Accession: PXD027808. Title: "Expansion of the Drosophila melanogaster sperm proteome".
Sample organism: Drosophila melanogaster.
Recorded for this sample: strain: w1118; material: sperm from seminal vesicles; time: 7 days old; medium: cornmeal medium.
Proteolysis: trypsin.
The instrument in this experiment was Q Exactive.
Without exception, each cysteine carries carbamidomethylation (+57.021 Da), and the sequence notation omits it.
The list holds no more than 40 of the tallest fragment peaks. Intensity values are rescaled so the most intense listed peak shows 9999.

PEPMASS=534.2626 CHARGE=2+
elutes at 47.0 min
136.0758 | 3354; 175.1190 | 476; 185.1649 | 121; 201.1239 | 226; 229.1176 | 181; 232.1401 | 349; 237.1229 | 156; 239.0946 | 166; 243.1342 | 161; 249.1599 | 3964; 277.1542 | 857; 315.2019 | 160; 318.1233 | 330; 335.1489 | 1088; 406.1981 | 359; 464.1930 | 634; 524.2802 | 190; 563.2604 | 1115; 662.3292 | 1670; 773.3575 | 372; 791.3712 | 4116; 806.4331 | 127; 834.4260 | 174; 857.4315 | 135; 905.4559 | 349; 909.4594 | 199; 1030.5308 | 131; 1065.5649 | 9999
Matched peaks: 175.1190 -> y1, 335.1489 -> y2, 464.1930 -> y3, 563.2604 -> y4, 662.3292 -> y5, 791.3712 -> y6, 277.1542 -> b2, 406.1981 -> b3, 318.1233 -> y2-17, 773.3575 -> y6-18, 249.1599 -> a2, 201.1239 -> int EV-28, 229.1176 -> int EV, 243.1342 -> int IE, 136.0758 -> Imm-Y
Proposed peptide: YIEVVECR, firm
Modifications: only the fixed ones
Molecular formula: C46H74N12O15S
Protein match: AT05261p (CG31652, Q58CJ1)
Residues: 1054-1061
Taxon: Drosophila melanogaster
Order not fixed by the main ion series: Y1-I2